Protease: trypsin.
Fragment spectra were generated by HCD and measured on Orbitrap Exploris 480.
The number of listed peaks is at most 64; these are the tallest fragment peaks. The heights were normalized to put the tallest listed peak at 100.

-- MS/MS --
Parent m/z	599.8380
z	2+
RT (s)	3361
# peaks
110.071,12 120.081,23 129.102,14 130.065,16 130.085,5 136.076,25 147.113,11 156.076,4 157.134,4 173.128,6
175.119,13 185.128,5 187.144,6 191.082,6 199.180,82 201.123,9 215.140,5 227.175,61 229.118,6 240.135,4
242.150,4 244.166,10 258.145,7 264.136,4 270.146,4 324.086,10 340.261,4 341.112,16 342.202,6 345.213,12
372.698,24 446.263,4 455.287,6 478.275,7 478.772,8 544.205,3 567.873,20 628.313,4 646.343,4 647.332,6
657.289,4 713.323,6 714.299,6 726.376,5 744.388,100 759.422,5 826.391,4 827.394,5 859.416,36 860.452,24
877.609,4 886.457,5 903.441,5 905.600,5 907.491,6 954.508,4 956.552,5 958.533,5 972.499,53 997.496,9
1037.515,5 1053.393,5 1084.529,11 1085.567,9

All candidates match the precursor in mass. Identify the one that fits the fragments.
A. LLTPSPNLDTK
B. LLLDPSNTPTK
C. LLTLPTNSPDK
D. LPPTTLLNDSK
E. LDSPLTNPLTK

Option B, LLLDPSNTPTK.

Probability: 0.99
Assignments: 129.102 y_1-18, 130.085 y_1-17, 147.113 y_1, 199.180 a_2, 201.123 internal LD-28, 227.175 b_2, 229.118 internal LD, 340.261 b_3, 342.202 internal LLD, 345.213 y_3, 372.698 y_7^2+, 446.263 y_4, 455.287 b_4, 647.332 y_6, 726.376 y_7-18, 744.388 y_7, 859.416 y_8, 972.499 y_9